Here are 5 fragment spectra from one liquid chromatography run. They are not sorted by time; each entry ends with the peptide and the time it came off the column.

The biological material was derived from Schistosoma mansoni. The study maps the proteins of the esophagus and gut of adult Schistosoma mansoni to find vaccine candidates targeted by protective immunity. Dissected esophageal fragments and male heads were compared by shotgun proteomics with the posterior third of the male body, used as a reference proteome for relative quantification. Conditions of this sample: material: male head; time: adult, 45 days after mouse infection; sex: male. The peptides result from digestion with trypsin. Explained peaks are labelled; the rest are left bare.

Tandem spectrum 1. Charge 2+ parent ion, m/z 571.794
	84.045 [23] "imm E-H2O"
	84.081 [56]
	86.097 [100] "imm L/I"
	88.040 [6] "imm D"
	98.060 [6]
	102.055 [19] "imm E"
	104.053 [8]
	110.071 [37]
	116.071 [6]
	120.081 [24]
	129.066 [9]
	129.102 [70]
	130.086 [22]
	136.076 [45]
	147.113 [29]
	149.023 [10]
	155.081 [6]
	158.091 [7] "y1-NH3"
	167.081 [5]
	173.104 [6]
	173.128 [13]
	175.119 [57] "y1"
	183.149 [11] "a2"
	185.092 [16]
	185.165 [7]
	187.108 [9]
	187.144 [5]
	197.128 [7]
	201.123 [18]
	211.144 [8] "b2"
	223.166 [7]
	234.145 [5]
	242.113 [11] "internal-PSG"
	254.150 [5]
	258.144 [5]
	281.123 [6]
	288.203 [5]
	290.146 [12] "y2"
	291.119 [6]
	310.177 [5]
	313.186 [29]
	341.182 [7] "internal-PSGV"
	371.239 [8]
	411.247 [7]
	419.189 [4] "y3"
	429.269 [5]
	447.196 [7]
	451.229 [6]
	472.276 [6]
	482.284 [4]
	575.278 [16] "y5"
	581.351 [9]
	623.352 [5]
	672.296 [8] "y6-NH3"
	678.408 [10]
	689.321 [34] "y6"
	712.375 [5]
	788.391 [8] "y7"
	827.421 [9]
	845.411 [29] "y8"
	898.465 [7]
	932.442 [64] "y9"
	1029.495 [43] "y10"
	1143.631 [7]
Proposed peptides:
  IPSGVNGVEDR: very strong, 99%
RT (min): 37.7

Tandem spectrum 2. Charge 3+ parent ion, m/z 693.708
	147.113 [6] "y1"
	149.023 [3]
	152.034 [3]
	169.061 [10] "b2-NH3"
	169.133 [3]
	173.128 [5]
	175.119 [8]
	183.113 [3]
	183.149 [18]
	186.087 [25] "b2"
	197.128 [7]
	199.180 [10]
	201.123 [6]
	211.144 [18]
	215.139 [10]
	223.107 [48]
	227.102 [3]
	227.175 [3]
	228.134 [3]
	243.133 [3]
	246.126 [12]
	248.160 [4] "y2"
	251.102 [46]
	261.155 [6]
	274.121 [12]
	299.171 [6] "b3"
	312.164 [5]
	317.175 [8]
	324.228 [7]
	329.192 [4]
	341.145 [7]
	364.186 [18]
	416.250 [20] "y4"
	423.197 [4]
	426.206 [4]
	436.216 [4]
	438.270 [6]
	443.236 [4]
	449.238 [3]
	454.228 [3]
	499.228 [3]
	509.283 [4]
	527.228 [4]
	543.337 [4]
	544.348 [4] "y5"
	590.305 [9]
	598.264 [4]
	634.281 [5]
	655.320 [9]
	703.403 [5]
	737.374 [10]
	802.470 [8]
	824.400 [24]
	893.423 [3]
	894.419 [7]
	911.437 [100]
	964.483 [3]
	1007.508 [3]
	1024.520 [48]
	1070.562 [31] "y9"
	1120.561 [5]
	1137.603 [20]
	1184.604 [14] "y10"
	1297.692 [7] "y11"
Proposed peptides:
  GQIC(cam)LPIINPENWKPATK: very strong, 99%
RT (min): 141.5

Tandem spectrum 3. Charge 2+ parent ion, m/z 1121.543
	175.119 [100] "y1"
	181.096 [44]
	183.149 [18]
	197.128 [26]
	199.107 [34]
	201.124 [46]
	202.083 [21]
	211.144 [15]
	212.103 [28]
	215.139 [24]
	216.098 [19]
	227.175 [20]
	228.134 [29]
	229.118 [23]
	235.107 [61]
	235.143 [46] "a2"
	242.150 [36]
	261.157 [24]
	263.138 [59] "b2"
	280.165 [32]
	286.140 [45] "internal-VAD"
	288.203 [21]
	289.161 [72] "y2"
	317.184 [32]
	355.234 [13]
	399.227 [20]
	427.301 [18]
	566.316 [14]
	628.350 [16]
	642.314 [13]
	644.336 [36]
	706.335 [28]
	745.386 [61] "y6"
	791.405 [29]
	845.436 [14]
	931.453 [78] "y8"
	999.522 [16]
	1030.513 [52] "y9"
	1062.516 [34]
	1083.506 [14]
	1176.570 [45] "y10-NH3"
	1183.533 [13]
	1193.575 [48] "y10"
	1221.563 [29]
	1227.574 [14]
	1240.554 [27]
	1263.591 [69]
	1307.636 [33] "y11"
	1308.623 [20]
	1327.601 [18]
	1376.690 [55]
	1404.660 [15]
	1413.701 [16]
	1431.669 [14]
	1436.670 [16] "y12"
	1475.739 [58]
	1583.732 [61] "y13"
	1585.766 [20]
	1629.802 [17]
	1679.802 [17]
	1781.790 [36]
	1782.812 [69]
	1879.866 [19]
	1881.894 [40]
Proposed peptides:
  VYVPTVFENYVADIEVDNR: strong, 90%
RT (min): 189.2

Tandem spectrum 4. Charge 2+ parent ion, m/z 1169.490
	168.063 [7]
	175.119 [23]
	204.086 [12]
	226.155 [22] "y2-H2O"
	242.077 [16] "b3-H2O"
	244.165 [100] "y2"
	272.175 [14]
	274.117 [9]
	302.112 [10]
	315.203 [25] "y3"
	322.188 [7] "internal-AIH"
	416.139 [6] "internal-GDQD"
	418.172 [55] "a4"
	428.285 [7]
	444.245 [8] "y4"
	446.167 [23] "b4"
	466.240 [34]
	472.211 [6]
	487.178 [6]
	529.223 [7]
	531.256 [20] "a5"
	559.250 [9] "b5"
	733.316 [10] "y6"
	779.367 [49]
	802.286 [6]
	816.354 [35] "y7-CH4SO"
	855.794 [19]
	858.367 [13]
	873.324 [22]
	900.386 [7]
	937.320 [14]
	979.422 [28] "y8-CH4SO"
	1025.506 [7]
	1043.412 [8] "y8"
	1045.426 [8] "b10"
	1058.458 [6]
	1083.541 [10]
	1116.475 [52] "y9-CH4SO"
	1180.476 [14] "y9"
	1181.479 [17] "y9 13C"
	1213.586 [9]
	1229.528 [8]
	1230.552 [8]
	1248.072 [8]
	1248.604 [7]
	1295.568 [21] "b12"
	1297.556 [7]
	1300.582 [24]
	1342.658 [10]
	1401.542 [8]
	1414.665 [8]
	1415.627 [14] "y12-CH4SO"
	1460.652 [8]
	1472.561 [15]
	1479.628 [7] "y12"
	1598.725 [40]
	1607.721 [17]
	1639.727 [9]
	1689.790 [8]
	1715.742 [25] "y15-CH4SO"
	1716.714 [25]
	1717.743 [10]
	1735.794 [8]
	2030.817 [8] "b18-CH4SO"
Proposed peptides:
  GSDWLGDQDAIHYM(ox)C(cam)EEAPK: very strong, 99%
RT (min): 100.8

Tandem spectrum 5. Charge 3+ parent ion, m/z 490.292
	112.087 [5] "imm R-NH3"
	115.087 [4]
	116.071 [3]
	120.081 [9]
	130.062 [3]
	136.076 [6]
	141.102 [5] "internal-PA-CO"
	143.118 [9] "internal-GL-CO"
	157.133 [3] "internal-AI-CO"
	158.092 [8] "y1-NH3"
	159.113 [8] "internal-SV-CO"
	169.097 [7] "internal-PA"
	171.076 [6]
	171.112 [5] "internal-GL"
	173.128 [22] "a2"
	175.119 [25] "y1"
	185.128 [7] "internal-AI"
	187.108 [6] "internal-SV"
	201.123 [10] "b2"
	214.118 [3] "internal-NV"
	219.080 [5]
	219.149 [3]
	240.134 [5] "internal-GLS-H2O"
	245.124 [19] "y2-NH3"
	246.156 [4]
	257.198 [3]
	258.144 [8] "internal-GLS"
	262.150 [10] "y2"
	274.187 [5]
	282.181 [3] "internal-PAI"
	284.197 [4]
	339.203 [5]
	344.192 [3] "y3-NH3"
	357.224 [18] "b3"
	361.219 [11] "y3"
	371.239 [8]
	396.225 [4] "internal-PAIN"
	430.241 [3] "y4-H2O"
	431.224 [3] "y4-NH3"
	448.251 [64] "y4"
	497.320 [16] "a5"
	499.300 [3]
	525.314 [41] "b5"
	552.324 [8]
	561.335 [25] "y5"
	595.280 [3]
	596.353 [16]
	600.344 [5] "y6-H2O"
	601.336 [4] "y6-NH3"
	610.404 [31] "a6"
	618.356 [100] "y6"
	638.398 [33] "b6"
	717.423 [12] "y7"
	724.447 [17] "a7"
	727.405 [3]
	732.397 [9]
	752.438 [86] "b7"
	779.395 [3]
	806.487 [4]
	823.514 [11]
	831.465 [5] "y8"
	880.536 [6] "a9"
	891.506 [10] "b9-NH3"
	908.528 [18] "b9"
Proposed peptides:
  SIRPAINVGLSVSR: very strong, 99%
RT (min): 81.5